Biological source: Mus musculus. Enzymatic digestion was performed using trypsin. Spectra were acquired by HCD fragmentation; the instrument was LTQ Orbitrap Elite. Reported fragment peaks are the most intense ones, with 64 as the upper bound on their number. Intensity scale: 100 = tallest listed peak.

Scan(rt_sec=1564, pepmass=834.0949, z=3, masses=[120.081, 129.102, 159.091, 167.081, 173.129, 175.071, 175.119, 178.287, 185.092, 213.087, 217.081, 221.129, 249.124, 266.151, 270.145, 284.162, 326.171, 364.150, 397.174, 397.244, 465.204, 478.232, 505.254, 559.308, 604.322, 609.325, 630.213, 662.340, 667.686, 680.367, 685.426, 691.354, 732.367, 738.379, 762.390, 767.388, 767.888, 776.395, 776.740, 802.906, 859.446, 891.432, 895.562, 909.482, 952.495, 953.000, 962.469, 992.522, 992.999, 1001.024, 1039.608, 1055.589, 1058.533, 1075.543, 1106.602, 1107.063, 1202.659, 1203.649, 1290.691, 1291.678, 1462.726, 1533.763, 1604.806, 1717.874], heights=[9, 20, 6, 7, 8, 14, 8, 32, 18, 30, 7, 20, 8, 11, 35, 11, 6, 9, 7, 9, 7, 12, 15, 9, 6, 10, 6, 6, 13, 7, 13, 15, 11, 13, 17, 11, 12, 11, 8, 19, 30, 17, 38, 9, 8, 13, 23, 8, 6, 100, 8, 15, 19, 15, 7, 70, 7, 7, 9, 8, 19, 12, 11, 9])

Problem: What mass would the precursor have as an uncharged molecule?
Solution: 2499.263 Da. Working: subtract the proton mass 1.00728 from the m/z, then multiply by 3.

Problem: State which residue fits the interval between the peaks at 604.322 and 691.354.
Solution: The separation is 87.032, consistent with serine (S) at residue mass 87.032.

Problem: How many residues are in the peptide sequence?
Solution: The peptide has 25 residues.

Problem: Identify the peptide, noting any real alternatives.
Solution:
1. SSLPDPSVLAAGDSKLAEASVGWSR - high, 99%

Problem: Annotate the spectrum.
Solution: immonium W 159.091, int(PS-H2O) 167.081, b2 175.071, y1 175.119, int(PS) 185.092, int(PD) 213.087, int(PSV-H2O) 266.151, b3-H2O 270.145, int(PSV) 284.162, int(LPD) 326.171, int(PDPS) 397.174, int(PSVL) 397.244, y4 505.254, y5 604.322, int(PDPSVL) 609.325, y6 691.354, y22^3 738.379, y7 762.390, y15^2 767.388, y15^2 iso1 767.888, y16^2 802.906, y17^2 859.446, y8 891.432, y19^2 952.495, y19^2 iso1 953.000, y9 962.469, y20^2 1001.024, y21^2 1058.533, y10 1075.543, y22^2 1107.063, y11 1203.649, y12 1290.691, y14 1462.726, y15 1533.763, y16 1604.806, y17 1717.874